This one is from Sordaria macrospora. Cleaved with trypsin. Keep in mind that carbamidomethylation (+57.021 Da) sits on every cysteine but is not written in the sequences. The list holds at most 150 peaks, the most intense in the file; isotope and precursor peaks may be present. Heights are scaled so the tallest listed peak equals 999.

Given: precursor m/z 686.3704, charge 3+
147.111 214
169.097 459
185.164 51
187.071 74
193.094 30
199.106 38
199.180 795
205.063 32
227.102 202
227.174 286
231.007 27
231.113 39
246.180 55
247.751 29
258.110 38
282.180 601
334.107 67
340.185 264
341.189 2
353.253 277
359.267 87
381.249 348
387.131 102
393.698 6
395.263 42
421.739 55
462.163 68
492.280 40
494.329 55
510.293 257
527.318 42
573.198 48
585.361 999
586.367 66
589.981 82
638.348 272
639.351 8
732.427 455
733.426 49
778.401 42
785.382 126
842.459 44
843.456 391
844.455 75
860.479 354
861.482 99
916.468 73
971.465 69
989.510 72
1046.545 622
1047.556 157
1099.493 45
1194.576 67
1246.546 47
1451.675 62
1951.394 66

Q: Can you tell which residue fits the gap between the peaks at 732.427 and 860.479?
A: The two peaks differ by 128.052; this matches glutamine (Q), residue mass 128.059.

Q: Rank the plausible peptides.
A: ILPALVEQM(+15.99)GEQFPELVK
Reliability: near certain, 98%

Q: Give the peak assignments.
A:
585.36,y5
199.18,a2
1046.55,y9
282.18,internal-LPA
169.10,internal-PA
732.43,y6
843.46,y7-NH3
860.48,y7
381.25,internal-PALV
227.17,b2
638.35,internal-PALVEQ
340.19,internal-PEL
510.29,internal-PALVE
147.11,y1
227.10,internal-PE
1047.56,y9 iso1
861.48,y7 iso1
359.27,y3
844.46,y7-NH3 iso1
187.07,internal-GE
989.51,y8
462.16,internal-EQM(+15.99)G
334.11,internal-M(+15.99)GE
586.37,y5 iso1
421.74,y7-H2O 2+
246.18,y2
733.43,y6 iso1
842.46,y7-H2O
395.26,b4
199.11,internal-PE-CO
258.11,internal-EQ
205.06,internal-M(+15.99)G
639.35,internal-PALVEQ iso1
341.19,internal-PEL iso1

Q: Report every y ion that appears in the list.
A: y1, y2, y3, y5, y6, y7, y8 and y9.